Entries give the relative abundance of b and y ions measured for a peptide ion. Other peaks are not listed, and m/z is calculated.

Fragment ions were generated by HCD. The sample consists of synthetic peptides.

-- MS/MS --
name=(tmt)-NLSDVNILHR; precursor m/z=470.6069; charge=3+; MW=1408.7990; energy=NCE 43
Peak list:
156.593 = 3 (y2²⁺)
175.119 = 44 (y1)
213.135 = 1 (y3²⁺)
312.178 = 24 (y2)
344.213 = 63 (b1)
425.262 = 34 (y3)
457.297 = 27 (b2)
538.346 = 14 (y4)
544.329 = 14 (b3)
618.351 = 2 (b9²⁺)
652.389 = 17 (y5)
659.356 = 100 (b4)
751.457 = 2 (y6)
758.425 = 8 (b5)
872.468 = 8 (b6)

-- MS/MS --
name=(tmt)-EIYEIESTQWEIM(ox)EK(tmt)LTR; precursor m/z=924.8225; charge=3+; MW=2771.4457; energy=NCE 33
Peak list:
175.119 = 60 (y1)
359.213 = 100 (b1)
373.758 = 60 (y4²⁺)
472.297 = 60 (b2)
568.339 = 20 (y7²⁺)
635.360 = 40 (b3)
764.403 = 100 (b4)
877.487 = 60 (b5)
883.969 = 20 (y12²⁺)
1005.032 = 20 (y14²⁺)
1006.529 = 60 (b6)

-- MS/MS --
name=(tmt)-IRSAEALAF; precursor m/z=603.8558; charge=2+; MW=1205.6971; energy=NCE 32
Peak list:
166.086 = 33 (y1)
237.123 = 27 (y2)
329.216 = 1 (b4²⁺)
343.254 = 1 (b1)
350.207 = 1 (y3)
393.737 = 25 (b5²⁺)
421.245 = 3 (y4)
429.256 = 43 (b6²⁺)
485.798 = 100 (b7²⁺)
521.316 = 99 (b8²⁺)
786.467 = 9 (b5)
857.504 = 18 (b6)
970.588 = 17 (b7)
1041.625 = 8 (b8)

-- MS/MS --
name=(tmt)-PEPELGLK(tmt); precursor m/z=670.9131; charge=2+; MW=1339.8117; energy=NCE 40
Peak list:
327.223 = 6 (b1)
376.276 = 62 (y1)
456.266 = 100 (b2)
489.360 = 18 (y2)
546.381 = 54 (y3)
553.318 = 5 (b3)
659.465 = 35 (y4)
682.361 = 32 (b4)
788.508 = 6 (y5)
795.445 = 12 (b5)
852.466 = 18 (b6)
885.561 = 77 (y6)
965.551 = 7 (b7)
1014.603 = 5 (y7)

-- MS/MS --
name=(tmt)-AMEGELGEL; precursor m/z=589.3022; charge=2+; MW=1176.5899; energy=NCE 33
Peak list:
132.102 = 10 (y1)
261.145 = 2 (y2)
301.207 = 4 (b1)
318.166 = 2 (y3)
431.250 = 3 (y4)
432.248 = 7 (b2)
561.290 = 13 (b3)
618.312 = 9 (b4)
746.357 = 2 (y7)
747.354 = 100 (b5)
860.439 = 24 (b6)
917.460 = 30 (b7)
1046.503 = 12 (b8)

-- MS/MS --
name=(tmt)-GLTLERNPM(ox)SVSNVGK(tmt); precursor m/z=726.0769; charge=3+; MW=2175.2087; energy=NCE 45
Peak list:
287.192 = 41 (b1)
376.276 = 36 (y1)
400.276 = 40 (b2)
433.297 = 100 (y2)
450.279 = 39 (b6²⁺)
501.323 = 81 (b3)
507.301 = 15 (b7²⁺)
532.366 = 33 (y3)
555.827 = 4 (b8²⁺)
614.407 = 54 (b4)
639.340 = 2 (y10²⁺)
646.409 = 26 (y4)
733.441 = 48 (y5)
743.450 = 65 (b5)
781.912 = 3 (y12²⁺)
832.509 = 25 (y6)
899.551 = 10 (b6)
919.541 = 19 (y7)
945.519 = 3 (y15²⁺)
1013.594 = 7 (b7)
1800.948 = 7 (b15)

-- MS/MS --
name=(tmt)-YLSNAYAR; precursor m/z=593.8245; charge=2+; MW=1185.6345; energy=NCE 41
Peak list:
175.119 = 91 (y1)
246.156 = 12 (y2)
393.234 = 51 (b1)
409.219 = 10 (y3)
480.257 = 11 (y4)
506.318 = 33 (b2)
593.350 = 36 (b3)
681.331 = 26 (y6)
707.393 = 100 (b4)
778.430 = 79 (b5)
794.416 = 31 (y7)
941.493 = 17 (b6)

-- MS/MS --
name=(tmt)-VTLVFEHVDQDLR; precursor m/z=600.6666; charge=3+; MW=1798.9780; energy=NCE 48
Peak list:
175.119 = 38 (y1)
288.203 = 100 (y2)
329.239 = 30 (b1)
403.230 = 2 (y3)
430.286 = 65 (b2)
528.308 = 2 (b7²⁺)
531.289 = 16 (y4)
543.370 = 76 (b3)
642.439 = 52 (b4)
646.315 = 12 (y5)
745.384 = 11 (y6)
789.507 = 14 (b5)
882.443 = 4 (y7)
918.550 = 10 (b6)
1011.485 = 1 (y8)
1158.554 = 1 (y9)

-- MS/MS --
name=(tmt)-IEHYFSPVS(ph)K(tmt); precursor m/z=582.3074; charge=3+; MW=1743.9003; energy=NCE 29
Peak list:
305.182 = 42 (b3²⁺)
343.254 = 8 (b1)
370.201 = 100 (y4²⁺)
376.276 = 30 (y1)
386.713 = 89 (b4²⁺)
413.717 = 30 (y5²⁺)
460.247 = 47 (b5²⁺)
472.297 = 16 (b2)
503.763 = 68 (b6²⁺)
543.274 = 22 (y2)
552.290 = 8 (b7²⁺)
601.824 = 3 (b8²⁺)
609.356 = 96 (b3)
739.395 = 21 (y4)
772.419 = 23 (b4)
826.427 = 10 (y5)
919.488 = 19 (b5)
973.496 = 3 (y6)
1006.520 = 26 (b6)

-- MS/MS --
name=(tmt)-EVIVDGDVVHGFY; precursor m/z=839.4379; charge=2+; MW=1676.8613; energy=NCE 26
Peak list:
182.081 = 5 (y1)
458.281 = 8 (b2)
523.230 = 72 (y4)
571.365 = 5 (b3)
622.298 = 10 (y5)
646.856 = 99 (b10²⁺)
670.434 = 7 (b4)
675.367 = 100 (b11²⁺)
721.367 = 9 (y6)
748.901 = 99 (b12²⁺)
785.461 = 30 (b5)
893.415 = 16 (y8)
957.509 = 29 (b7)
1056.578 = 34 (b8)
1155.646 = 70 (b9)

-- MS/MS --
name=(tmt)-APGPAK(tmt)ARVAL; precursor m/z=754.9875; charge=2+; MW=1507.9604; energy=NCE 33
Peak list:
301.207 = 97 (b1)
302.207 = 6 (y3)
398.260 = 3 (b2)
455.282 = 4 (b3)
458.309 = 1 (y4)
527.850 = 2 (y8²⁺)
529.346 = 2 (y5)
556.361 = 1 (y9²⁺)
604.387 = 14 (b8²⁺)
604.887 = 100 (y10²⁺)
623.371 = 1 (b5)
653.922 = 3 (b9²⁺)
689.440 = 9 (b10²⁺)
1051.666 = 1 (b7)
1054.693 = 4 (y8)
1111.715 = 4 (y9)
1207.768 = 2 (b8)
1208.768 = 68 (y10)

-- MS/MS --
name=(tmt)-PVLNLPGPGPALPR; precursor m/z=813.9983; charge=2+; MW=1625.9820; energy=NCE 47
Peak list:
175.119 = 27 (y1)
272.172 = 42 (y2)
327.223 = 10 (b1)
385.256 = 10 (y3)
426.291 = 88 (b2)
539.375 = 50 (b3)
553.346 = 12 (y5)
610.367 = 4 (y6)
653.418 = 100 (b4)
707.420 = 11 (y7)
764.441 = 7 (y8)
766.502 = 33 (b5)
861.494 = 41 (y9)
863.555 = 2 (b6)
920.577 = 12 (b7)
974.578 = 8 (y10)
1074.651 = 4 (b9)
1088.621 = 7 (y11)
1201.705 = 7 (y12)

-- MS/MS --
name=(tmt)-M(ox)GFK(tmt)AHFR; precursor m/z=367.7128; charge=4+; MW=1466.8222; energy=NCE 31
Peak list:
175.119 = 56 (y1)
230.127 = 48 (y3²⁺)
265.645 = 15 (y4²⁺)
296.519 = 5 (y5³⁺)
322.187 = 100 (y2)
345.541 = 3 (y6³⁺)
364.549 = 17 (y7³⁺)
377.206 = 14 (b1)
382.888 = 7 (b6³⁺)
431.911 = 2 (b7³⁺)
434.227 = 46 (b2)
444.274 = 54 (y5²⁺)
459.246 = 68 (y3)
469.780 = 26 (b4²⁺)
505.299 = 11 (b5²⁺)
517.808 = 6 (y6²⁺)
530.283 = 47 (y4)
546.319 = 14 (y7²⁺)
581.295 = 2 (b3)